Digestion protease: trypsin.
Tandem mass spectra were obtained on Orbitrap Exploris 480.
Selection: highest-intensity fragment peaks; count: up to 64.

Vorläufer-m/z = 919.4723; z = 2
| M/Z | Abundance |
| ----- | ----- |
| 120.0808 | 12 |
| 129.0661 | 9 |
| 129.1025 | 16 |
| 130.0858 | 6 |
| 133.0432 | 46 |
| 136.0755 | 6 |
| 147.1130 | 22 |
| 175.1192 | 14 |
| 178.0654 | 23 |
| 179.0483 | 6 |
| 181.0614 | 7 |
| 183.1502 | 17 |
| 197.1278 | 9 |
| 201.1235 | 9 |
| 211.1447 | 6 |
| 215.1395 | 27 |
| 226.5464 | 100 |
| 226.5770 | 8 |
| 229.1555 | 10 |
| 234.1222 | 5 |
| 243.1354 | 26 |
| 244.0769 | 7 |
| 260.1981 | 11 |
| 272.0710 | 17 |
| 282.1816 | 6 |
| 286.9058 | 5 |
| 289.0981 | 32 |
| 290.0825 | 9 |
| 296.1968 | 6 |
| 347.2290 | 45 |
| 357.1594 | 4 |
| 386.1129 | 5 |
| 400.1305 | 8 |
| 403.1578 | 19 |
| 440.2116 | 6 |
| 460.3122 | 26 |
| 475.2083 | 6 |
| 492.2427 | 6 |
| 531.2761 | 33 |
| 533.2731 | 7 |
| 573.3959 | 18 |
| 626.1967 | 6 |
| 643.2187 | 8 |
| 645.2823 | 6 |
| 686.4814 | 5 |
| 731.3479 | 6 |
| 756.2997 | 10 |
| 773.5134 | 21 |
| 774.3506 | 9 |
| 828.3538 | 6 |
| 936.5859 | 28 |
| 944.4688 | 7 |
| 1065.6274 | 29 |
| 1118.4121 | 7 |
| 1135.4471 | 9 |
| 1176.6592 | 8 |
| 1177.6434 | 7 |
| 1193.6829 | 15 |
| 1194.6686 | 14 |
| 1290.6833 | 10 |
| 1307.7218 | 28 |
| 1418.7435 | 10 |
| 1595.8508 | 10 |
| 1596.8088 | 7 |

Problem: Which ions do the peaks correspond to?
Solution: 129.10 -> y1-H2O, 130.09 -> y1-NH3, 133.04 -> Imm-C(cam), 136.08 -> Imm-Y, 147.11 -> y1, 201.12 -> internal-SL, 215.14 -> a2, 243.14 -> b2, 260.20 -> y2, 272.07 -> internal-EC[+57.0215]-H2O, 289.10 -> internal-C[+57.0215]Q, 290.08 -> internal-EC[+57.0215], 347.23 -> y3, 403.16 -> b3, 460.31 -> y4, 573.40 -> y5, 686.48 -> y6, 756.30 -> b6-NH3, 773.51 -> y7, 936.59 -> y8, 1065.63 -> y9, 1135.45 -> b9-NH3, 1176.66 -> y10-NH3, 1193.68 -> y10, 1290.68 -> y11-NH3, 1307.72 -> y11, 1418.74 -> y12-NH3

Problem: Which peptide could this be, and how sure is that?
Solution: IEC[+57.0215]QNQEYSLLLSIK (prob. 99%)

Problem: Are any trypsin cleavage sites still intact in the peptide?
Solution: Missed sites: 0.

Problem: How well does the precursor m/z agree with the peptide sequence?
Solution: Theory gives m/z 919.4719; the error is then +0.5 ppm.

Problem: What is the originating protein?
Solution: Keratin, type I cytoskeletal 9 (KRT9, P35527, Homo sapiens), residues 430 to 444.

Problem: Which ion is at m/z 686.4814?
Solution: Identity of m/z 686.4814: y6 - the last 6 residues (LLLSIK), charge 1+.